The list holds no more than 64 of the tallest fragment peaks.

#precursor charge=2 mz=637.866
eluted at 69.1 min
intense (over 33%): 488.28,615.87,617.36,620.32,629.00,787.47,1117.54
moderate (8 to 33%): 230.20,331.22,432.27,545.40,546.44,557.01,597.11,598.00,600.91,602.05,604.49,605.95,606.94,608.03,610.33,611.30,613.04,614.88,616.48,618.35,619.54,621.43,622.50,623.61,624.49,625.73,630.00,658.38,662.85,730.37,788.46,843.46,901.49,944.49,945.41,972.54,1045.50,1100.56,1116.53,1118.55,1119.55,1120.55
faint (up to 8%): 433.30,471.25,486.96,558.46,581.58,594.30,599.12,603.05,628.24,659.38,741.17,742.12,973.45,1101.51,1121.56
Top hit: [+229.1629]-TTLLENAQR (99%)
Share of listed intensity explained: 42%
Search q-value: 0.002
Organism: Mus musculus
Stretches of unproven order: none
Peak labels:
- b1, 331.22
- b2, 432.27
- y4-NH3, 471.25
- y4, 488.28
- b3, 545.40
- y5, 617.36
- y5 M+1, 618.35
- prec-H2O++, 629.00
- b4, 658.38
- b4 M+1, 659.38
- y6, 730.37
- b5, 787.47
- b5 M+1, 788.46
- y7, 843.46
- b6, 901.49
- y8, 944.49
- y8 M+1, 945.41
- b7, 972.54
- b7 M+1, 973.45
- b8, 1100.56
- b8 M+1, 1101.51

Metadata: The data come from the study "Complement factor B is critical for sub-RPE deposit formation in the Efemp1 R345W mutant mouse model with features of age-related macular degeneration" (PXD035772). Species sampled: Mus musculus. Digested with trypsin. Fragmentation: CID; instrument: Orbitrap Fusion Lumos. Low-resolution MS/MS; allow 0.5 m/z on fragment masses.